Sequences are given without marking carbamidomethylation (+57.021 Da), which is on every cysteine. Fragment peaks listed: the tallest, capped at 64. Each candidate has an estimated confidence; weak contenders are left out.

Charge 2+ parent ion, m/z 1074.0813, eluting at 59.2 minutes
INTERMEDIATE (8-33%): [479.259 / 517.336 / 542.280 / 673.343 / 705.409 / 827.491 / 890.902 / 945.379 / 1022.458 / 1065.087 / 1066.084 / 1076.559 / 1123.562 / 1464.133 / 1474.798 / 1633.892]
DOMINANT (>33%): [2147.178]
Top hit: LAASATGTPSGNITISSTGIVTK (prob. 60%)
Precursor neutral mass: 2146.148 Da
Matched peaks:
517.336	y5
673.343	b8
705.409	y7
1065.087	precursor-18(2+)
1123.562	b13-18
1474.798	y15

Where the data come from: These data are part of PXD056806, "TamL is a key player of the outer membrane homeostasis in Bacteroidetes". The sample is from Flavobacterium johnsoniae. Experimental condition: medium: CYE medium. Digest: trypsin. MS instrument: timsTOF Pro.